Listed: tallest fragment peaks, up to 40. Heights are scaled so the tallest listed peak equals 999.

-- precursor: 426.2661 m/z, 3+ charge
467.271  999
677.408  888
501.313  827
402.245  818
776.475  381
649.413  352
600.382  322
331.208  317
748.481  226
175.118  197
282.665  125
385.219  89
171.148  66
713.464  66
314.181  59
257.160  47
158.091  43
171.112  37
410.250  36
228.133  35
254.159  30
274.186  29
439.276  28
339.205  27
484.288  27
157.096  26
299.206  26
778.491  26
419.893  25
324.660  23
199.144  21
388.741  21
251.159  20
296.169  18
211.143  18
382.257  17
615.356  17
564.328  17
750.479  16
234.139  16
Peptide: (+57.02)-RPVGPLVVAGVR
Probability: 0.70
Identified fragments: VG internal at 157.096; y_1-NH3 at 158.091; VA internal at 171.112; VV-CO internal at 171.148; y_1 at 175.118; VV internal at 199.144; PL internal at 211.143; VAG internal at 228.133; b_4++ at 234.139; y_5++ at 251.159; y_2-NH3 at 257.160; y_2 at 274.186; b_5++ at 282.665; y_3-NH3 at 314.181; y_3 at 331.208; b_6++ at 339.205; a_3 at 382.257; y_4-NH3 at 385.219; b_7++ at 388.741; y_4 at 402.245; b_3 at 410.250; a_4 at 439.276; b_4 at 467.271; y_5-NH3 at 484.288; y_5 at 501.313; b_5 at 564.328; y_6 at 600.382; a_6 at 649.413; b_6 at 677.408; y_7 at 713.464; a_7 at 748.481; b_7 at 776.475

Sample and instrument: This one is from Arabidopsis thaliana. Protein digestion was performed with trypsin.